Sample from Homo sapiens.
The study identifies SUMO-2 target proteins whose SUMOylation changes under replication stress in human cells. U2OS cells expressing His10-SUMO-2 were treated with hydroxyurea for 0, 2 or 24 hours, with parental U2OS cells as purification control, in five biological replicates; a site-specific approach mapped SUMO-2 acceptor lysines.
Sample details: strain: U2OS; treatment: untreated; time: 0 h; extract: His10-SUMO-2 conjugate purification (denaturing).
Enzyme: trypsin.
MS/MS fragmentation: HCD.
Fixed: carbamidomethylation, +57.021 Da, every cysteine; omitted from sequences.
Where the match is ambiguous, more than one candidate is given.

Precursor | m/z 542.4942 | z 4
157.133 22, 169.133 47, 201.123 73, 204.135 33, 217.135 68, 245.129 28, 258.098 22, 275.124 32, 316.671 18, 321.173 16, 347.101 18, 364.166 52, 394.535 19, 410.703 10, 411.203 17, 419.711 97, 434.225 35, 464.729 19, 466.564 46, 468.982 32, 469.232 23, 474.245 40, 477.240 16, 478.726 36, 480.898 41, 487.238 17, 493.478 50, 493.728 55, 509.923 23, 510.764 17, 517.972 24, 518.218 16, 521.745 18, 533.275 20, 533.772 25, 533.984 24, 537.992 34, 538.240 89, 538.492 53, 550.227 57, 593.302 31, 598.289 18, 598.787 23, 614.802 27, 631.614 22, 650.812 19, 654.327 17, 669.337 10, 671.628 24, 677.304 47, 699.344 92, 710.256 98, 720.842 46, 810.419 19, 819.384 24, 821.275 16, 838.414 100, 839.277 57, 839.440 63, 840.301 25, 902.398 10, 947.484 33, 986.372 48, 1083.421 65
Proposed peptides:
1. HHRTHTGEKPFECGECGK	confident
Modifications: only the fixed ones
Monoisotopic mass: 2165.9483 Da
Mass error: -0.3 ppm
Explained intensity: 34%
Protein match: Zinc finger protein 16 (ZNF16, P17020)
Residues: 367-384
Precursor neutral mass: 2165.948 Da
Stretches of unproven order: R3-H5, T6-E8, F11-E12, G14-E15, G17-K18
Fragment assignments:
204.14 → y2
275.12 → b2
347.10 → internal ECG
364.17 → y3
394.54 → b10(3+)
478.73 → b8(2+)
533.77 → b9-H2O(2+)
537.99 → parent-H2O(4+)
538.24 → parent-NH3(4+)
538.49 → parent-NH3(4+) 13C
550.23 → y5
631.61 → y16(3+)
669.34 → b5
677.30 → y17(3+)
710.26 → y6
720.84 → b12-NH3(2+)
902.40 → b15(2+)
986.37 → y8
1083.42 → y9